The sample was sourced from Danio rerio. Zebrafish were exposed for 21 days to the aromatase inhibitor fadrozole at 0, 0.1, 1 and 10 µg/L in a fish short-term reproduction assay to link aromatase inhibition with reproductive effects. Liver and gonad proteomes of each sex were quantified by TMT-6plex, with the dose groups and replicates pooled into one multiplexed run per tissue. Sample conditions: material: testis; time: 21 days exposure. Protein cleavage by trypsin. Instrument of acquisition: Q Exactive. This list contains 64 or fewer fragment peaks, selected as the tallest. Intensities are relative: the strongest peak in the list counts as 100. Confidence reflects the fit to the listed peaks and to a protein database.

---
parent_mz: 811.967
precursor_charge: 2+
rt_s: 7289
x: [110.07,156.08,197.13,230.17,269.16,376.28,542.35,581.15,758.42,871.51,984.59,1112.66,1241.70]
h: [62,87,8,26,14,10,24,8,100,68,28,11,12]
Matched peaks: [(110.07, "imm(H)"), (156.08, "y1"), (230.17, "cleaved tag"), (269.16, "y2"), (542.35, "b3"), (758.42, "b5"), (871.51, "b6"), (984.59, "b7"), (1112.66, "b8"), (1241.70, "b9")]
Candidate peptides:
  (tmt)-QLASELLQELLH | 99%
Mods: a TMT 6/10/11-plex tag on the N-terminus; Chemical formula: C70[13C]4H124N17[15N]O22; Intensity explained: 94%; Bonds covered: 8 of 11; Measured neutral mass: 1621.919 Da; Residues the ladder does not order: Q1-A3, S4-E5